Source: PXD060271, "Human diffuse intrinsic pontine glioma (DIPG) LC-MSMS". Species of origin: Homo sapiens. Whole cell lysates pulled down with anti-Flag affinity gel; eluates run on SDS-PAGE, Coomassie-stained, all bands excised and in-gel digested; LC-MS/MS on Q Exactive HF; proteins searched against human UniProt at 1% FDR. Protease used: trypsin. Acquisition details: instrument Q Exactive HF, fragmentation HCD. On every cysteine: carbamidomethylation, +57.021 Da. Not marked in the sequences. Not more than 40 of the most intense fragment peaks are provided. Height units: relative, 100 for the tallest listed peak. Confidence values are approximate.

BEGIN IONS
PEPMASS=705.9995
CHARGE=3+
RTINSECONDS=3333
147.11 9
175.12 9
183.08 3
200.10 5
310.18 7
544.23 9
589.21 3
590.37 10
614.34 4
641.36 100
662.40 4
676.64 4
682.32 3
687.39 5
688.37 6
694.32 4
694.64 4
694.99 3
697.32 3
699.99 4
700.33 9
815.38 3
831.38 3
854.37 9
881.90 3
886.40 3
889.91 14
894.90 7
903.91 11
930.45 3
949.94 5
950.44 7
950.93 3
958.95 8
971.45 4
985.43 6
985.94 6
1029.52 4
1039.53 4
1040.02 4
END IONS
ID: AQQNNVEHKVETFSGVYK, carrying a calcium ion in place of two protons (+37.947 Da) at an undetermined site, tentative, 40%
Peak annotations: 147.11 (y1), 310.18 (y2), 930.45 (y8), 1029.52 (y9), 894.90 (y15^2), 958.95 (y16^2), 682.32 (y17^3), 200.10 (b2), 544.23 (b9^2), 854.37 (b15^2), 903.91 (b16^2), 985.43 (b17^2), 886.40 (y15-NH3^2), 949.94 (y16-H2O^2), 950.44 (y16-NH3^2), 183.08 (b2-NH3), 699.99 (parent-H2O^3), 700.33 (parent-NH3^3)